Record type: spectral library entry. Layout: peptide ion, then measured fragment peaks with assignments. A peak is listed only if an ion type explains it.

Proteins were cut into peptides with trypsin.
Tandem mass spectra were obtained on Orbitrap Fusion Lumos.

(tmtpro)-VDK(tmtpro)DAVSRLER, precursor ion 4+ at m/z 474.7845
[175.118,31] = y1,
[287.134,3] = y2-NH3,
[305.214,10] = cleaved tag,
[330.692,4] = y5++,
[376.286,3] = a1,
[404.282,12] = b1,
[415.745,100] = y7++,
[459.942,14] = y9+++,
[460.275,15] = y9+++ isotope,
[533.822,57] = b4++,
[569.340,21] = b5++,
[643.351,33] = y5-NH3,
[660.373,5] = y5,
[689.408,4] = y9++,
[813.455,8] = y7-NH3,
[830.484,11] = y7,
[928.483,4] = y8-NH3
Conf.: near certain

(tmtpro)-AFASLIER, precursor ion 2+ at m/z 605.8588
[175.118,100] = y1,
[287.134,16] = y2-NH3,
[304.161,12] = y2,
[305.213,55] = cleaved tag,
[306.143,6] = internal FAS,
[348.256,13] = a1,
[376.252,35] = b1,
[400.218,15] = y3-NH3,
[417.244,12] = y3,
[523.318,23] = b2,
[594.354,37] = b3,
[596.851,10] = precursor-H2O++,
[617.360,11] = y5,
[663.378,34] = b4-H2O,
[681.387,77] = b4,
[688.398,16] = y6,
[766.476,16] = a5,
[776.460,23] = b5-H2O,
[794.471,78] = b5,
[835.462,36] = y7,
[907.557,27] = b6
Conf.: near certain

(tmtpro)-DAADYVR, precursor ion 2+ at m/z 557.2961
[136.075,16] = Imm-Y,
[175.119,41] = y1,
[235.143,5] = internal YV-CO,
[257.160,9] = y2-NH3,
[258.108,2] = internal AAD,
[263.139,4] = internal YV,
[274.187,6] = y2,
[279.097,3] = internal DY,
[305.214,2] = cleaved tag,
[350.134,2] = internal ADY,
[419.240,1] = y3-H2O,
[420.245,12] = b1,
[421.170,2] = internal AADY,
[437.250,100] = y3,
[491.278,10] = b2,
[535.249,5] = y4-NH3,
[548.290,2] = precursor-H2O++,
[552.276,4] = y4,
[562.315,10] = b3,
[606.285,1] = y5-NH3,
[623.316,3] = y5,
[676.337,3] = y6-H2O,
[677.341,84] = b4,
[694.350,88] = y6,
[812.411,7] = a5,
[840.404,29] = b5
Conf.: near certain